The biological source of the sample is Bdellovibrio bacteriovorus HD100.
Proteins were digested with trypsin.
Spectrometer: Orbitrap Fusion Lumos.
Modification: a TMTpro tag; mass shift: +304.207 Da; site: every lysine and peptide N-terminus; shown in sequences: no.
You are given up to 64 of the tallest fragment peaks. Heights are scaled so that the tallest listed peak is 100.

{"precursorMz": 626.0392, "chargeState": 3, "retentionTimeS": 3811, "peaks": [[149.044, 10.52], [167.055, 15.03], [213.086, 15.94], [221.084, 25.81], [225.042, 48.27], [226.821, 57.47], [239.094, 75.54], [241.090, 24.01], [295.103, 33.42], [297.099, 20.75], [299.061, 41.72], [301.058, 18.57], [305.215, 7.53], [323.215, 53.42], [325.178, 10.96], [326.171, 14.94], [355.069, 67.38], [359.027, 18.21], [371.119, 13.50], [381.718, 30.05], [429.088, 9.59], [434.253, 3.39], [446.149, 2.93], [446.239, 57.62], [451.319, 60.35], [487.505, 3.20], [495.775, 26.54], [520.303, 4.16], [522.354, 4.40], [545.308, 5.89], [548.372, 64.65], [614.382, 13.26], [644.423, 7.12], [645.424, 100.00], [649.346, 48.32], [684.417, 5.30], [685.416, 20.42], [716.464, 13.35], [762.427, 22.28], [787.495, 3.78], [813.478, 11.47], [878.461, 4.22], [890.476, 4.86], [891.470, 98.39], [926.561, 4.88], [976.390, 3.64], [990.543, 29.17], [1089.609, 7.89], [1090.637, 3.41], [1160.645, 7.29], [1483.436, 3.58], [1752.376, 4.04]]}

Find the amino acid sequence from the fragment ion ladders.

The uncharged mass of the precursor at m/z 626.0392 (3+) is 1875.096 Da.

y ladder from the C-terminus, baseline water + proton = 19.018:
y1 451.319: +432.301 = K(+304.21)
y2 548.372: +97.053 = P
y3 645.424: +97.052 = P
y4 716.464: +71.040 = A
y5 787.495: +71.031 = A
The last y ion falls 1088.61 short of MH+, which corresponds to a gap, not read here

b series | from N-terminus | start H+ (1.007):
b2 520.303: +519.296 = perhaps N + T, or Q + S, after taking off the terminal +304.21 (order unknown)
b3 649.346: +129.043 = E
b4 762.427: +113.081 = L/I
b5 891.470: +129.043 = E
b6 990.543: +99.073 = V
b7 1089.609: +99.066 = V
b8 1160.645: +71.036 = A

What the steps support is {519.296}ELEVVAAPPK; they leave the rest open. Leu and Ile weigh the same, so both are written L.

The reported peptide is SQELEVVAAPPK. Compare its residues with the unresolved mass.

519.296 Da is (tmtpro)-SQ, whose residues add up to 519.298.
The peptide's calculated mass is 1875.096 Da.

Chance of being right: 0.99
Annotated peaks: 305.215 [tag ion], 323.215 [y3^2], 451.319 [y1], 520.303 [b2], 548.372 [y2], 614.382 [y9^2], 645.424 [y3], 649.346 [b3], 716.464 [y4], 762.427 [b4], 787.495 [y5], 891.470 [b5], 990.543 [b6], 1089.609 [b7], 1160.645 [b8]